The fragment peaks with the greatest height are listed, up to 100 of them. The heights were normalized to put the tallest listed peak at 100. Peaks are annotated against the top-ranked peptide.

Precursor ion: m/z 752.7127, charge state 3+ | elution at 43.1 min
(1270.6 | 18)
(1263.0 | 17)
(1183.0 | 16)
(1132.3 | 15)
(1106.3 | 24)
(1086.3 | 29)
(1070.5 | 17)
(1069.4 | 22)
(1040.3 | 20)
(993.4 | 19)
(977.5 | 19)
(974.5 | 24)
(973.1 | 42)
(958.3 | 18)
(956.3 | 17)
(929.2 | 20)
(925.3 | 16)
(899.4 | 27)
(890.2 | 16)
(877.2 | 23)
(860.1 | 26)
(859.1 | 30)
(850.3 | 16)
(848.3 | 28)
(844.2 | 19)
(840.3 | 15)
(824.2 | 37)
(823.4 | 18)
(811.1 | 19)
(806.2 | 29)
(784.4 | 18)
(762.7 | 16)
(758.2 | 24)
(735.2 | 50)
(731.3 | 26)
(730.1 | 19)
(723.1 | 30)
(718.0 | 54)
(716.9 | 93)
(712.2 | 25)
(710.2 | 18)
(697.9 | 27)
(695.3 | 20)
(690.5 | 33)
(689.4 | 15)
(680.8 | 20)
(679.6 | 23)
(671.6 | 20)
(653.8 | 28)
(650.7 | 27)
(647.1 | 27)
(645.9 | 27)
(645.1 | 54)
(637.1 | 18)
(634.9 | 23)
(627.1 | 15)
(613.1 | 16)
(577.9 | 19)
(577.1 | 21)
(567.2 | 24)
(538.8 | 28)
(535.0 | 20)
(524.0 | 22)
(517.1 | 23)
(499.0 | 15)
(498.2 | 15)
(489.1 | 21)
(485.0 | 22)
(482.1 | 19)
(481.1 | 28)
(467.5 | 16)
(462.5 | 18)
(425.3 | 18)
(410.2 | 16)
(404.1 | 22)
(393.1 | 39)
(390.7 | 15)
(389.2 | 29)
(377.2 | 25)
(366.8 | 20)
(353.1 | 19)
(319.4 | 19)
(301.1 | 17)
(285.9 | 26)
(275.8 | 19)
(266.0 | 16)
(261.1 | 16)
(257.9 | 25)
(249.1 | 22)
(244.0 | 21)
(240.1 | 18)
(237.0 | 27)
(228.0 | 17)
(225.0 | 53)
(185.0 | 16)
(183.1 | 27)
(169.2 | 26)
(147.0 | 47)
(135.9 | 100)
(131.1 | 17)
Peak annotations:
| m/z | ion |
|---|---|
| 135.9 | imm(Y) |
| 716.9 | y12^2 |
| 645.1 | y5 |
| 147.0 | y1 |
| 973.1 | y8 |
| 393.1 | b3 |
| 690.5 | b12-18^2 |
| 859.1 | y7 |
| 389.2 | y3 |
| 1086.3 | y9 |
| 806.2 | b14^2 or b7-17 |
| 645.9 | y5 isotope |
| 257.9 | y2-18 |
| 758.2 | y6 |
| 517.1 | y4 |
| 524.0 | b4 |
| 275.8 | y2 |
| 710.2 | b6 |
| 1270.6 | y11 |
Proposed sequence: YDNMADLYAIINTIQQLEK
How sure: near certain, 99%
Molecular formula: C100H158N24O33S; Mass error: +0.8 ppm; Bond coverage: 14 of 18; Protein: Vacuolar protein sorting-associated protein 28 homolog (Vps28, Q9V359); Residues: 24-42; Species: Drosophila melanogaster; Neutral mass: 2255.116 Da; Order not fixed by the main ion series: Y1-N3, A5-D6, A9-I10

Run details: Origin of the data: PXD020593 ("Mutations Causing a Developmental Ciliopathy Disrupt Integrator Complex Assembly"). The study's record names Drosophila melanogaster and Homo sapiens. Sample details: strain: S2. The proteins underwent trypsin digestion. Data acquired on Orbitrap Fusion. Fragment masses are of low resolution, good to about 0.5 m/z.